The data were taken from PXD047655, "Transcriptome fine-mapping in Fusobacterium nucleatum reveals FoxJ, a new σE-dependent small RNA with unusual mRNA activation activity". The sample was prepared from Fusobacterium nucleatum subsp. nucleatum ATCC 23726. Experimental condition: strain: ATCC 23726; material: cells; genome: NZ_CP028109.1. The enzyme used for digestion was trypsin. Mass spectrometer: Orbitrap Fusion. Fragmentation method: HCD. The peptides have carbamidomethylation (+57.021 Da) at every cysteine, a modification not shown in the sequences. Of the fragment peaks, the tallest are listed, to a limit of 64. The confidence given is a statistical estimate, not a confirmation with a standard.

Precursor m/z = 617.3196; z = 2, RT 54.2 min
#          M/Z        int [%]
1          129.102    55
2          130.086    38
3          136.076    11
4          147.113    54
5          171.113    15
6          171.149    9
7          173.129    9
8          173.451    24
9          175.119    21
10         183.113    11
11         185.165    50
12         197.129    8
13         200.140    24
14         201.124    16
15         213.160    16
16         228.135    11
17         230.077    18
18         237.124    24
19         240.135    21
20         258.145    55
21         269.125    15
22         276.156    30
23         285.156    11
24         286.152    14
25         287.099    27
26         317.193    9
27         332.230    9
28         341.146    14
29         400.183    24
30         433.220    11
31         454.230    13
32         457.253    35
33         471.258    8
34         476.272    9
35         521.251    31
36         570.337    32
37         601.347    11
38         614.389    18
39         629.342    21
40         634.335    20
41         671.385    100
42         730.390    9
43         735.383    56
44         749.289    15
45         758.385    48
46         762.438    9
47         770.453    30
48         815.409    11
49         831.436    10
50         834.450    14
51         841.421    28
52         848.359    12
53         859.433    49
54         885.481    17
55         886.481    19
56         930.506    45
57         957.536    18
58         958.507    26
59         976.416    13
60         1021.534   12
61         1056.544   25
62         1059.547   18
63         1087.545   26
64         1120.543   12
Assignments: b2 171.113; y1 175.119; b3 285.156; y3 317.193; b4 400.183; y5-CH4SO 457.253; y5 521.251; y6-CH4SO 570.337; y6 634.335; y7-CH4SO 671.385; y7 735.383; y8-CH4SO 770.453; y8 834.450; y9-CH4SO 885.481; y9-CH4SO isotope 886.481; y11-CH4SO 1056.544; y11 1120.543
Best match: IGNDVTLGM(+15.99)AAR [high]
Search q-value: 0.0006; Source protein: Putative UDP-3-O-[3-hydroxymyristoyl] glucosamine N-acyltransferase (lpxD2, D5RFG9); Species: Fusobacterium nucleatum; Order taken from the database: G8-M9